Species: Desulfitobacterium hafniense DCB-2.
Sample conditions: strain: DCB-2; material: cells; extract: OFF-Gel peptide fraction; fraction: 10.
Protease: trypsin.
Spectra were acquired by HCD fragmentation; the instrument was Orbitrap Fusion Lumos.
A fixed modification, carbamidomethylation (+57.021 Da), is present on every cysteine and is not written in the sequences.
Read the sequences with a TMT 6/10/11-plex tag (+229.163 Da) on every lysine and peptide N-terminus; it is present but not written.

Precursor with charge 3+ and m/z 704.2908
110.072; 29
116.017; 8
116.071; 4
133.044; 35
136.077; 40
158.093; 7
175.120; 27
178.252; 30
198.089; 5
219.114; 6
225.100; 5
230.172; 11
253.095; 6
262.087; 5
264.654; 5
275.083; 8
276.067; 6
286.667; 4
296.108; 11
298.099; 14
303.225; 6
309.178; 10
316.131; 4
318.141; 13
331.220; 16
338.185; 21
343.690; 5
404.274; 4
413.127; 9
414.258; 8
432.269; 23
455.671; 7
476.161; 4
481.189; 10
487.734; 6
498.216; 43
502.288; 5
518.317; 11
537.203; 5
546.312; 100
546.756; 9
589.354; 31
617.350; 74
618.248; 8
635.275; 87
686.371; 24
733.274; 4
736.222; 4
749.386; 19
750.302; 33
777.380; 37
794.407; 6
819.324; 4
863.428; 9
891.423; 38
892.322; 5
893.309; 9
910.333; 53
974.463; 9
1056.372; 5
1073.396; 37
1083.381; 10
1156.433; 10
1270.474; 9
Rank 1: TTNACNM[Oxidation]YCDHCYR (prob. 99%)
Mods: oxidation on M7
Precursor error: +8.4 ppm
Explained intensity: 85%
Bond coverage: 13 of 13
Protein: Radical SAM domain protein (Dhaf_3350, B8G2L8)
Protein's organism: Desulfitobacterium hafniense
Neutral mass: 2109.851 Da
Cleavage: one end was not made by the enzyme
Order taken from the database: none
Ion assignments: {"110.07": "imm H", "133.04": "imm C(cam)", "136.08": "imm Y", "158.09": "y1-NH3", "175.12": "y1", "225.10": "internal DH-CO", "230.17": "intact tag", "253.10": "internal DH", "262.09": "internal NM[Oxidation]", "275.08": "internal CN", "276.07": "internal CD", "298.10": "internal HC", "303.23": "a1", "318.14": "y4++", "331.22": "b1", "338.19": "y2", "404.27": "a2", "413.13": "internal CDH", "414.26": "b2-H2O", "432.27": "b2", "455.67": "y6++", "481.19": "y3-NH3", "498.22": "y3", "518.32": "a3", "537.20": "y7++", "546.31": "b3", "589.35": "a4", "617.35": "b4", "618.25": "y4-NH3", "635.28": "y4", "733.27": "y5-NH3", "749.39": "a5", "750.30": "y5", "777.38": "b5", "863.43": "a6", "891.42": "b6", "892.32": "y6-H2O", "893.31": "y6-NH3", "910.33": "y6", "974.46": "b7-CH4SO", "1056.37": "y7-NH3", "1073.40": "y7", "1156.43": "y8-CH4SO", "1270.47": "y9-CH4SO"}